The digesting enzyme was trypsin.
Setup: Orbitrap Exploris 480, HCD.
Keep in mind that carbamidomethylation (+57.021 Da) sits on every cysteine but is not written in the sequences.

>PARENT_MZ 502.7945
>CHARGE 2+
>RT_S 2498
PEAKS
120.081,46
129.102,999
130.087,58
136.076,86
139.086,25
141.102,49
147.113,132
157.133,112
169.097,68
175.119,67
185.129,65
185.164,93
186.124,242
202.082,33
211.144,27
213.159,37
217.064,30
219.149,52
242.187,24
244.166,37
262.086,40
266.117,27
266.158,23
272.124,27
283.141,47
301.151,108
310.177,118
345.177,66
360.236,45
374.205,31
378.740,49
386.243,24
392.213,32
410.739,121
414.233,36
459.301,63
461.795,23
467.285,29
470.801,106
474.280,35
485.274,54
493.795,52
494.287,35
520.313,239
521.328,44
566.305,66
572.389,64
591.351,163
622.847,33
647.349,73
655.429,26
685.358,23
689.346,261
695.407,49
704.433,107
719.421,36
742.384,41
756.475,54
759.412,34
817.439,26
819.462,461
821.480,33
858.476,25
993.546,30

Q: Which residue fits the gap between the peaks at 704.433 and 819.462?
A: The gap comes to 115.029. The residue that fits is aspartate (D), residue mass 115.027.

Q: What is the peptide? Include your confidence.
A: GKDIAPLYK (confident, 99%)

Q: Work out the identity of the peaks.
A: 129.102 -> y(1)-H2O, 130.087 -> y(1)-NH3, 136.076 -> imm Y, 147.113 -> y(1), 169.097 -> b(2)-NH3, 186.124 -> b(2), 283.141 -> b(3)-H2O, 301.151 -> b(3), 310.177 -> y(2), 374.205 -> PLY internal, 386.243 -> a(4), 414.233 -> b(4), 474.280 -> y(8)^2+, 485.274 -> b(5), 520.313 -> y(4), 591.351 -> y(5), 695.407 -> b(7), 704.433 -> y(6), 819.462 -> y(7), 858.476 -> b(8)
Further peaks fit a co-eluting peptide: ALTM[Oxidation]LVGKR (2+, m/z 502.80): 175.119 -> y(1), 185.129 -> b(2), 360.236 -> y(3), 459.301 -> y(4), 572.389 -> y(5), 719.421 -> y(6)